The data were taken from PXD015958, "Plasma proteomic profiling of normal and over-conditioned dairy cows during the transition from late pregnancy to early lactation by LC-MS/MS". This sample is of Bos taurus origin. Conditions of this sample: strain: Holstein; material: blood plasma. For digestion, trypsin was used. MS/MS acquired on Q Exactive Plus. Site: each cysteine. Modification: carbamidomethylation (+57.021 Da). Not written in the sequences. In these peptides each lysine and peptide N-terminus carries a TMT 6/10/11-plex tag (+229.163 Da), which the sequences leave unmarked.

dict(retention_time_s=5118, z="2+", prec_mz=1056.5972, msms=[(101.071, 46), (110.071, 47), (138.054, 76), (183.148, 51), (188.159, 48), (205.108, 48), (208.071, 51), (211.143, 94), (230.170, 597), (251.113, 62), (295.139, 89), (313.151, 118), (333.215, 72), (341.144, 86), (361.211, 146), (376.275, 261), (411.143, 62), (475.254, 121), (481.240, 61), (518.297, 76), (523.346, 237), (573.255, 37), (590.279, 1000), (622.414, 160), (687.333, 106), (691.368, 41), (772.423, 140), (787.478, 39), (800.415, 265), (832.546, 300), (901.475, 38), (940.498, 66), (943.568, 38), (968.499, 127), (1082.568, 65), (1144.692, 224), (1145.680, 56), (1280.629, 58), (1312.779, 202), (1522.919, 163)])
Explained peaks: 376.275 -> y1, 523.346 -> y2, 622.414 -> y3, 832.546 -> y5, 1144.692 -> y8, 1312.779 -> y10, 1522.919 -> y12, 361.211 -> b1, 475.254 -> b2, 590.279 -> b3, 687.333 -> b4, 800.415 -> b5, 968.499 -> b7, 573.255 -> b3-NH3, 333.215 -> a1, 772.423 -> a5, 183.148 -> internal-PL-CO, 211.143 -> internal-PL, 295.139 -> internal-PSQ-H2O, 313.151 -> internal-PSQ, 481.240 -> internal-PAPSQ, 101.071 -> imm Q, 230.170 -> cleaved tag
Peptide: MNDPLPAPSQPIVFK
Estimated probability: 0.99
Chemical formula: C92[13C]8H160N20[15N]2O25S; Calculated monoisotopic mass: 2111.1855 Da; Precursor mass error: -2.7 ppm; Explained intensity: 83%; Bond coverage: 10 of 14; Neutral mass: 2111.180 Da; Order not fixed by the main ion series: P6-A7, P8-Q10, P11-I12